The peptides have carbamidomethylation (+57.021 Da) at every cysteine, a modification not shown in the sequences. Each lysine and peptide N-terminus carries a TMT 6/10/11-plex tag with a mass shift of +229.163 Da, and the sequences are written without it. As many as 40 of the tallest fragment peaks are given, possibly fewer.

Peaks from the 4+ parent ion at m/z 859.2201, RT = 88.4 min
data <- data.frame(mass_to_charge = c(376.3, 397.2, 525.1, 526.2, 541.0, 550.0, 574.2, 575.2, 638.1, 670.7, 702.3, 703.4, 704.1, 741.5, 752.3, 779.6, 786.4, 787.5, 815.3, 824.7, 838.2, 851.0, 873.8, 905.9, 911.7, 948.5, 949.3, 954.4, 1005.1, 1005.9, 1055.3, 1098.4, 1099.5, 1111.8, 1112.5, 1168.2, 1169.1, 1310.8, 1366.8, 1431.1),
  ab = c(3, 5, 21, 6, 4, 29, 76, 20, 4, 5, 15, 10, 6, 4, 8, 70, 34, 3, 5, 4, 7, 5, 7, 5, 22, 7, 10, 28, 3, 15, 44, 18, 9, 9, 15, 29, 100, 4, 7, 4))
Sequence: EAAAEAISGAEEGRPDLLVNLPGELQPTK
How sure: 0.90
PTMs: only the fixed ones
Monoisotopic mass: 3432.8506 Da
Precursor error: +0.2 ppm
Cleavages seen: 10 of 28
Protein: Ribosomal protein S6 kinase delta-1 (Rps6kc1, Q8BLK9)
Residues: 669-697
Order not fixed by the main ion series: E1-E5, A6-R14, P15-L18, P22-E24, P27-T28
Marked peaks: 1169.1: b21^2+ | 574.2: y3 | 1055.3: b19^2+ | 786.4: b14^2+ | 550.0: y8^2+ | 954.4: b8-18 | 911.7: y24^3+ | 575.2: y3 iso1 | 1098.4: y8 | 1005.9: b18^2+ | 702.3: y4 | 1112.5: b20^2+ | 949.3: b17^2+ or y25-17^3+ | 1099.5: y8 iso1 | 1366.8: b25^2+ | 815.3: y5 | 376.3: y1

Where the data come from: Sample organism: Mus musculus. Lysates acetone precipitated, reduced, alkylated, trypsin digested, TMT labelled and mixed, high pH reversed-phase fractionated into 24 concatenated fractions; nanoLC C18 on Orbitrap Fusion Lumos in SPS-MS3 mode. The protease here was trypsin. Fragmented by CID. Expect fragment mass errors of up to 0.5 m/z.